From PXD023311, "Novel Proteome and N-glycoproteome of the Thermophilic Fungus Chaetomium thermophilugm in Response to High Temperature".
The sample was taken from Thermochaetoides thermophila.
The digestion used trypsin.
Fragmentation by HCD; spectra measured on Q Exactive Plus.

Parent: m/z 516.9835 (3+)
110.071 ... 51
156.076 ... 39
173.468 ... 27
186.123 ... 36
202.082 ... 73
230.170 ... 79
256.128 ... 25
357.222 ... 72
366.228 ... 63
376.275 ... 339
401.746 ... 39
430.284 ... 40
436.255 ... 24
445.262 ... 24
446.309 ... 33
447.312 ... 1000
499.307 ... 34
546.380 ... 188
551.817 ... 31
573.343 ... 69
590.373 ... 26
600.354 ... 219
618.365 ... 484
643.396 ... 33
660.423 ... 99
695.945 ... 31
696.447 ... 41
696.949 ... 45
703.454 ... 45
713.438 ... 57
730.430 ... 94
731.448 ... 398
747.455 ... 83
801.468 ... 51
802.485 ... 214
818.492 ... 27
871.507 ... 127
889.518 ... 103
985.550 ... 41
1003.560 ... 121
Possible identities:
  (+229.16)-SISTLASNVAK(+229.16) | 99%
Molecular formula: C62[13C]8H123N15[15N]2O21 | Calculated monoisotopic mass: 1547.9289 Da | Precursor mass error: -0.1 ppm | Bonds covered: 8 of 10 | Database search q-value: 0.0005 | Protein: EDC4-like protein pdc1 beta-propeller domain-containing protein (CTHT_0007720, G0RYS4) | Position in protein: 1320-1330 | Measured neutral mass: 1547.929 Da
Explained peaks: 202.082 int. SN, 230.170 whole tag, 376.275 y(1), 430.284 b(2), 447.312 y(2), 499.307 b(3)-H2O, 546.380 y(3), 551.817 y(9)-NH3^2+, 590.373 a(4), 600.354 b(4)-H2O, 618.365 b(4), 643.396 y(4)-NH3, 660.423 y(4), 703.454 a(5), 713.438 b(5)-H2O, 730.430 y(5)-NH3, 731.448 b(5), 747.455 y(5), 801.468 y(6)-NH3, 802.485 b(6), 818.492 y(6), 871.507 b(7)-H2O, 889.518 b(7), 985.550 b(8)-H2O, 1003.560 b(8)